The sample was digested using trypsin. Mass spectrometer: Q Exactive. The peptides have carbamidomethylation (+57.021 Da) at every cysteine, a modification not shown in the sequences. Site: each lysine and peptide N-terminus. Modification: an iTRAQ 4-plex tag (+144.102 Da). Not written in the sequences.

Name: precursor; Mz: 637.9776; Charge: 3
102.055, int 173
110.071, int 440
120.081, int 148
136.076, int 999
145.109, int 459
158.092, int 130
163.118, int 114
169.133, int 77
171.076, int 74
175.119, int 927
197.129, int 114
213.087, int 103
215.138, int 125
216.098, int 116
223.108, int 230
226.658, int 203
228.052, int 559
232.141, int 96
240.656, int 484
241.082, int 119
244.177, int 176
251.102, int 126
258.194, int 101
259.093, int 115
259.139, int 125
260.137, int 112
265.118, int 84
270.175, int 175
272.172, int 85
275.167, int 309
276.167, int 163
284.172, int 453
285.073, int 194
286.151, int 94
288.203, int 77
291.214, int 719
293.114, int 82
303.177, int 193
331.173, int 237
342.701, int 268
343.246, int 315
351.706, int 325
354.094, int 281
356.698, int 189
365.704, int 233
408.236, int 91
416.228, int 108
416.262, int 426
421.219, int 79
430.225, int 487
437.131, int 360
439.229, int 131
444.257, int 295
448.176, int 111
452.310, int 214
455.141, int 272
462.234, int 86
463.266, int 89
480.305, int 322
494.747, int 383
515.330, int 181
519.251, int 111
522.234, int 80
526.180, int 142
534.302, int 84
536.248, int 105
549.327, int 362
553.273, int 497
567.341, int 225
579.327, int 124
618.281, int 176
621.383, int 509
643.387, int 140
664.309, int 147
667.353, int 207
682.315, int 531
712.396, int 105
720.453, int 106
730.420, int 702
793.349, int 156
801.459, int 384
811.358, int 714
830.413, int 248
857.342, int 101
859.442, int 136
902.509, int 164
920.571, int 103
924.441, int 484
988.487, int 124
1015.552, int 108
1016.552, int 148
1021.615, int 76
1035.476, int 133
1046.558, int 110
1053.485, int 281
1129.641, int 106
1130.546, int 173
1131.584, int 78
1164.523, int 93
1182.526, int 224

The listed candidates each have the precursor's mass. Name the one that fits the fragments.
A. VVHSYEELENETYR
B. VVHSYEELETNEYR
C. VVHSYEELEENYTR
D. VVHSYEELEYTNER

Option: C; peptide: VVHSYEELEENYTR. For the b and y ions, the match counts are 18 for A, 17 for B, 20 for C and 18 for D.

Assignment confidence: 99%
Ion assignments: 102.06 (E immonium), 110.07 (H immonium), 136.08 (Y immonium), 145.11 (intact tag), 158.09 (y1-NH3), 175.12 (y1), 223.11 (int(SY-CO)), 240.66 (b3++), 241.08 (int(EE-H2O)), 244.18 (b1), 251.10 (int(SY)), 259.09 (int(EE)), 259.14 (y2-NH3), 265.12 (int(YT)), 275.17 (b4-H2O++), 276.17 (y2), 284.17 (b4++), 293.11 (int(YE)), 343.25 (b2), 356.70 (b5-H2O++), 365.70 (b5++), 421.22 (y3-H2O), 430.23 (b6++), 439.23 (y3), 452.31 (a3), 480.31 (b3), 494.75 (b7++), 536.25 (y4-NH3), 549.33 (b4-H2O), 553.27 (y4), 567.34 (b4), 664.31 (y5-H2O), 682.32 (y5), 712.40 (b5-H2O), 793.35 (y6-H2O), 811.36 (y6), 859.44 (b6), 924.44 (y7), 988.49 (b7), 1035.48 (y8-H2O), 1053.49 (y8), 1164.52 (y9-H2O), 1182.53 (y9)